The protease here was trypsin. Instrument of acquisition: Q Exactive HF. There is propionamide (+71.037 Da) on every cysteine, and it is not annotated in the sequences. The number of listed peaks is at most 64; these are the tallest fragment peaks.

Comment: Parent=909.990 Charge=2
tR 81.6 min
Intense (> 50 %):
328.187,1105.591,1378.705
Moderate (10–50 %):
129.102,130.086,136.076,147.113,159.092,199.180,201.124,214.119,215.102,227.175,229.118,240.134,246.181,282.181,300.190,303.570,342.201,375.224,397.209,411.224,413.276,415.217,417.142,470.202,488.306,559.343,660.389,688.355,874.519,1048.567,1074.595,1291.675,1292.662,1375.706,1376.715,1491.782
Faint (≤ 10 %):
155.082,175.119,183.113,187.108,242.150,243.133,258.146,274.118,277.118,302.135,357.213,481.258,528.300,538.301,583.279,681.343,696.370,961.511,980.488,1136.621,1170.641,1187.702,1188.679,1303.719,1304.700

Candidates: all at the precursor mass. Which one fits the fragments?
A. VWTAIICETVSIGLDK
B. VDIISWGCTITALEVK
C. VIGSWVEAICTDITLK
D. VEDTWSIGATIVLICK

The peptide is VDIISWGCTITALEVK (B). The counts of b and y ions that match are 4 for A, 15 for B, 3 for C and 3 for D.

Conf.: firm
Interpreted peaks: [(328.187, "b3"), (1105.591, "y10"), (1378.705, "y12"), (1291.675, "y11"), (1048.567, "y9"), (660.389, "y6"), (201.124, "internal IS"), (215.102, "b2"), (488.306, "y4"), (129.102, "y1-H2O"), (415.217, "internal TALE"), (199.180, "internal II-CO"), (147.113, "y1"), (874.519, "y8"), (559.343, "y5"), (159.092, "immonium W"), (246.181, "y2"), (300.190, "a3"), (1491.782, "y13"), (375.224, "y3"), (227.175, "internal II"), (229.118, "internal DI"), (342.201, "internal DII"), (130.086, "y1-NH3"), (681.343, "y12-NH3 2+"), (357.213, "y3-H2O"), (274.118, "internal SW"), (528.300, "b5"), (187.108, "a2"), (243.133, "internal LE"), (696.370, "b6-H2O"), (183.113, "internal IS-H2O")]
Probably co-isolated: QVEHPLLSGLLYPGLQALDEEYLK/3 at m/z 909.15, with b9 961.511, y8 980.488, b10 1074.595, y12 1375.706